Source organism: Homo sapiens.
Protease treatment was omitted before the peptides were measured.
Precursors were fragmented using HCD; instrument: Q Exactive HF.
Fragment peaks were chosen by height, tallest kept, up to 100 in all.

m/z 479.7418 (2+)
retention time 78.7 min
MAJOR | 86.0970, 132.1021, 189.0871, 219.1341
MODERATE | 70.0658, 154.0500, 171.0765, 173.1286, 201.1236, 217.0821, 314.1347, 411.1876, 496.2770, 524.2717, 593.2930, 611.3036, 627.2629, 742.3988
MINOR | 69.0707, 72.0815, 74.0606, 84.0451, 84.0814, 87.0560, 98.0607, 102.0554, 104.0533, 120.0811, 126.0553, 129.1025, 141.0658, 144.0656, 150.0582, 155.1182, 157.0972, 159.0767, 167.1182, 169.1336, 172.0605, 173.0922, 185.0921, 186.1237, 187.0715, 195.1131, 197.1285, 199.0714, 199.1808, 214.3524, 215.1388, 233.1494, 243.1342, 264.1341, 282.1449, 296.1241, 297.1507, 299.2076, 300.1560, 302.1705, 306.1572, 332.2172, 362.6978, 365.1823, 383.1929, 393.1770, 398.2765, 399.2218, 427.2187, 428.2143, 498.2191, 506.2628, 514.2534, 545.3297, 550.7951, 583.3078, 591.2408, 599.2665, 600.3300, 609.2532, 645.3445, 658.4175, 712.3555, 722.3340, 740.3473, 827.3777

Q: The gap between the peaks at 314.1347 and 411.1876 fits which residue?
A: Here the gap is 97.0529, a match for proline (P) with its residue mass of 97.0528.

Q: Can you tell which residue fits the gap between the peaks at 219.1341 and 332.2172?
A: Gap of 113.0831 observed, consistent with residue mass 113.0841 for leucine or isoleucine (L/I).

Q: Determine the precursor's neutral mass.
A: Mass (neutral) 957.469 Da, computed as (m/z − 1.00728) × 2.

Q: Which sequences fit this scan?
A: SEPPSEISL, 99%

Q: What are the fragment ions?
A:
- Imm-L/I, 86.10
- y1, 132.10
- y2, 219.13
- a2, 189.09
- b4, 411.19
- b2, 217.08
- PPSEI internal, 524.27
- y7, 742.40
- PPSEIS internal, 611.30
- Imm-P, 70.07
- y2-H2O, 201.12
- b3, 314.13
- b6, 627.26
- b4-H2O, 393.18
- PPS internal, 282.14
- Imm-E, 102.06
- PSEI internal, 427.22
- b7, 740.35
- b3-H2O, 296.12
- a4, 383.19
- b6-H2O, 609.25
- a7, 712.36
- PP internal, 195.11
- PS internal, 185.09
- EI internal, 243.13
- PPS-H2O internal, 264.13
- b2-H2O, 199.07
- b7-H2O, 722.33
- b5, 498.22
- Imm-E-H2O, 84.05
- a6, 599.27
- PSEIS internal, 514.25
- y6, 645.34
- PS-CO internal, 157.10
- y3, 332.22
- EI-CO internal, 215.14
- b8, 827.38
- PP-CO internal, 167.12